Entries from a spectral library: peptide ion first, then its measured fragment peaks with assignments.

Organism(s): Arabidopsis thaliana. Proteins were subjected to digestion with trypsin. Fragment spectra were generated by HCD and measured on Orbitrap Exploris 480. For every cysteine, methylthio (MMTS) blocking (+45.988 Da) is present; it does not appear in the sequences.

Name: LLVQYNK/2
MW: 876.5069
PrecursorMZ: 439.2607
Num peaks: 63
120.081 4
129.103 29 y1-H2O
130.087 6 y1-NH3
136.076 9 Y immonium
147.113 15 y1
155.082 1
175.120 1
185.166 8 LV-CO internal
199.181 100 a2
200.140 2 VQ-CO internal
209.093 2
211.109 4
213.161 4 LV internal
226.119 7
227.176 41 b2
227.296 3
228.135 30 VQ internal
243.146 3 y2-H2O
244.130 7 y2-NH3
246.125 1
247.108 2
248.162 1
250.119 1 YN-CO internal
261.157 28 y2
264.135 3 QY-CO internal
274.120 3
275.105 2
278.115 4 YN internal
292.130 4 QY internal
326.178 3 y5²⁺
326.246 1 b3
341.219 8 LVQ internal
362.705 1
388.163 2
389.147 2
389.184 3
391.196 4 VQY internal
406.174 3 QYN internal
406.210 2 y3-H2O
407.158 2
407.194 5 y3-NH3
424.220 45 y3
430.739 1
500.216 1
504.284 1 LVQY internal
505.241 2 VQYN internal
506.226 1
516.260 1
517.241 3
518.229 2
534.269 13 y4-H2O
535.252 20 y4-NH3
552.279 23 y4
563.247 2
579.328 1
616.310 2
621.375 1
633.338 1
634.322 3 y5-NH3
651.348 84 y5
747.410 2 y6-NH3
764.433 29 y6
781.424 1
Confidence: 0.99

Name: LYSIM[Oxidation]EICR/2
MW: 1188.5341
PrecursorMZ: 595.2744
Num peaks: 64
120.081 7
129.103 1
136.076 100 Y immonium
155.118 3
159.077 1
173.129 15 SI-CO internal
175.120 7 y1
180.102 2
201.124 4 SI internal
215.141 2
223.108 3 YS-CO internal
227.291 3
249.161 75 a2
251.104 5 YS internal
277.086 2 M[Oxidation]E internal
277.156 19 b2
304.130 3
307.090 2 y2-NH3
322.141 1
322.188 4
324.117 8 y2
325.145 3 y5-CH4SO²⁺
326.173 2
346.177 12 b3-H2O
348.161 2 SIM[Oxidation] internal
357.144 3 y5²⁺
364.188 8 b3
381.688 1 y6-CH4SO²⁺
390.170 3 IM[Oxidation]E internal
413.685 4 y6²⁺
420.175 1 y3-NH3
425.203 1
431.268 1
437.201 9 y3
477.204 2 SIM[Oxidation]E internal
524.249 2
529.729 2 y8-H2O²⁺
548.233 2 y4-H2O
566.244 17 y4
575.262 1
607.232 2
623.315 2
632.255 1
649.282 26 y5-CH4SO
695.269 1 y5-H2O
713.280 33 y5
762.366 16 y6-CH4SO
770.385 7
775.378 2
807.352 1
826.365 13 y6
831.386 3
832.377 2
849.399 100 y7-CH4SO
859.381 2
869.453 2
895.383 2 y7-H2O
898.370 2
913.397 67 y7
923.383 3
994.449 3
1012.463 21 y8-CH4SO
1058.449 2 y8-H2O
1076.461 13 y8
Confidence: 0.99

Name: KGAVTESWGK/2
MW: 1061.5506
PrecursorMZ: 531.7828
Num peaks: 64
129.103 100 y1-H2O
130.066 10
130.087 20 y1-NH3
136.076 5
141.067 4
141.103 7
147.114 23 y1
155.118 5
156.150 5
157.062 5
158.093 5
159.092 14 W immonium
169.098 8 b2-NH3
175.072 16
175.120 7
183.114 5
185.056 4
186.125 15 b2
187.109 6 y2-NH3
202.082 4
203.067 6
204.135 48 y2
227.287 10
227.303 16
230.078 7
231.098 5 TE internal
239.151 5 b3-H2O
240.135 9 b3-NH3
253.095 4
257.162 7 b3
262.152 6
280.166 5
311.209 8
317.110 5
318.132 4 TES internal
328.236 9 a4
356.230 7 b4
390.214 17 y3
414.127 7
432.137 10
440.143 4
462.268 7
477.247 27 y4
523.271 25 precursor-NH3²⁺
559.322 72
574.528 4
586.320 6 b6
606.290 8 y5
613.334 4
630.360 26
655.343 7 b7-H2O
673.353 7 b7
707.339 40 y6
744.000 5
745.388 14
787.319 4
787.406 6
806.408 15 y7
831.439 5 a8
859.432 16 b8
877.445 22 y8
916.458 7 b9
934.466 88 y9
944.451 6
Confidence: 0.99

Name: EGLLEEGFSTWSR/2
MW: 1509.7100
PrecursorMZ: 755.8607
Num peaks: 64
120.081 15 F immonium
129.102 2
130.065 16
132.081 8
136.076 8
157.134 3
159.092 100 W immonium
170.060 6
173.129 3
175.119 3 y1
183.150 4
187.072 7 b2
187.087 8
193.098 3
199.108 4
201.124 4
202.083 3
221.092 4
227.083 3
227.103 4
227.296 9
230.129 7
243.134 4 LE internal
244.109 6
258.124 16
268.130 3
290.114 9
300.155 7 b3
302.114 26
308.124 8
319.141 14
354.142 3
372.152 3
390.178 2
405.213 3
415.199 3
433.209 4
502.740 5
532.277 6
554.258 3
572.268 4
603.316 7
619.311 3
636.311 5 y5
655.414 14
783.381 3 y6
789.393 4
840.401 17 y7
857.402 6 b8-H2O
865.552 11
875.414 3 b8
921.440 3
951.433 3 y8-H2O
969.444 17 y8
1004.469 5
1016.549 3
1022.483 5
1080.485 3 y9-H2O
1091.648 17
1098.488 21 y9
1121.547 3
1174.578 4
1192.587 3
1211.570 9 y10
Confidence: 0.99

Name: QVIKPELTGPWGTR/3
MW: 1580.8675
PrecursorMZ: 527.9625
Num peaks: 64
127.087 9 GP-CO internal
129.103 100
130.087 4
136.076 4
147.113 7
155.082 7 GP internal
157.134 9
159.092 5 W immonium
175.120 7 y1
182.130 8
183.114 10
185.093 5
185.129 5
200.140 18 a2
210.125 9 b2-H2O
211.182 6
212.104 5
213.088 14
227.104 7 PE internal
227.299 16
239.177 3
242.188 11 IK internal
294.183 11
308.665 36 y5²⁺
323.209 4 b3-H2O
330.199 3
333.189 21 y3
337.176 5 y6²⁺
340.188 4 PEL internal
366.226 7
381.748 11
395.747 3 b7-H2O²⁺
423.226 3
432.259 6
437.263 4
454.269 3
468.282 5 IKPE internal
515.958 3
516.290 8
519.268 31 y4
521.961 8 precursor-H2O³⁺
538.250 3
551.322 3
556.237 4
557.289 5 y10²⁺
616.321 33 y5
618.338 9
656.319 3 y6-NH3
673.343 49 y6
678.385 16 b6-NH3
687.252 17
689.375 6
774.391 23 y7
781.289 3
791.472 5 b7-NH3
798.318 5
842.466 7
870.476 6
887.479 6 y8
949.544 3 b9-NH3
1016.518 4 y9
1092.458 3
1110.461 5
1113.575 15 y10
Confidence: 0.99

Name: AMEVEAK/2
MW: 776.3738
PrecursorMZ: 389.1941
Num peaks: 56
120.081 2
127.087 100
129.103 18 y1-H2O
130.087 9 y1-NH3
135.778 1
136.076 3
147.113 23 y1
155.082 3
160.173 1
173.129 3
175.090 65 a2
175.120 4
183.114 5
186.060 2
188.074 2
200.140 4 y2-H2O
200.620 2
201.087 4 EA internal
201.123 10 y2-NH3
203.085 12 b2
211.108 6 EV-H2O internal
215.140 3
217.107 1
218.151 32 y2
227.296 17
229.118 8 EV internal
233.096 3 ME-CO internal
243.135 2
258.145 2
261.092 6 ME internal
276.156 6
296.758 1
300.158 2 VEA internal
303.179 2
312.153 2
328.151 2
329.182 17 y3-H2O
329.674 3
332.128 3 b3
335.667 2
340.151 8 EVE-H2O internal
347.193 11 y3
353.677 2 y6²⁺
358.162 7 EVE internal
360.161 2 MEV internal
371.230 5
387.493 1
400.230 1
429.201 2 EVEA internal
431.191 2
446.262 18 y4
489.203 3 MEVE internal
557.294 18 y5-H2O
575.305 55 y5
705.328 2
706.347 14 y6
Confidence: 0.99